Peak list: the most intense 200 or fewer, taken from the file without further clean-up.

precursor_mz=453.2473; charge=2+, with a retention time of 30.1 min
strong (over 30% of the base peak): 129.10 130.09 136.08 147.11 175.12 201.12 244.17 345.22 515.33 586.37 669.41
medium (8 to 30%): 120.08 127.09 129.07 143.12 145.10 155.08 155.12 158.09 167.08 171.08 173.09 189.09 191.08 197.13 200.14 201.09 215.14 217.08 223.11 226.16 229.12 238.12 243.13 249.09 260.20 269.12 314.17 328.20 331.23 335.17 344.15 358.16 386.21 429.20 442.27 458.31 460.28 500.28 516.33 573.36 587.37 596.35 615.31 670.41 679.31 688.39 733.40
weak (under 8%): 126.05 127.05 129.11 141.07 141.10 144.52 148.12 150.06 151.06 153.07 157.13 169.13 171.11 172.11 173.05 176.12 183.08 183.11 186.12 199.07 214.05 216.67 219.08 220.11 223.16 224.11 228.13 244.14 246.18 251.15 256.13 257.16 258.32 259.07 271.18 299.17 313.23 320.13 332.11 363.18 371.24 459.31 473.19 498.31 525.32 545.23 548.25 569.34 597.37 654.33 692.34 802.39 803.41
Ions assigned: 586.37 y6, 515.33 y5, 175.12 y1, 669.41 y7-CH4SO, 345.22 y3, 145.10 a2, 587.37 y6 iso1, 158.09 y1-NH3, 458.31 y4, 173.09 b2, 155.08 b2-H2O, 516.33 y5 iso1, 670.41 y7-CH4SO iso1, 328.20 y3-NH3, 733.40 y7, 569.34 y6-NH3, 498.31 y5-NH3, 271.18 y2-NH3, 129.11 immonium R, 256.13 b3-CH4SO, 228.13 internal-GLG, 299.17 internal-AGLG, 459.31 y4 iso1, 320.13 b3, 176.12 y1 iso1
Shortlist: {"ATM[Oxidation]AGLGLR": "99%"}
Mods: oxidation on M3
Elemental formula: C37H68N12O12S
Theoretical neutral mass: 904.4800 Da
Error: +0.0 ppm
Matched intensity: 34%
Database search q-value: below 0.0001
From protein: Large ribosomal subunit protein uL30 (rpmD, B4F1K2)
Position in protein: 22-30
Organism: Proteus mirabilis
Order not shown by the fragments: A1-T2, G7-L8
Another precursor seems to contribute: TDDIEALK/2 at m/z 452.73, with 147.11 y1, 217.08 b2, 260.20 y2, 331.23 y3, 332.11 b3, 460.28 y4, 573.36 y5, 688.39 y6, 803.41 y7

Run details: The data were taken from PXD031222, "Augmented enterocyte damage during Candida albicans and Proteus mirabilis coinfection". The study covers Candida albicans and Proteus mirabilis HI4320. Sample details: strain: HI4320; medium: KBM cell culture medium; treatment: none (unconditioned medium); time: 5 h. Proteins were cut into peptides with trypsin. The mass spectrometer was Q Exactive HF.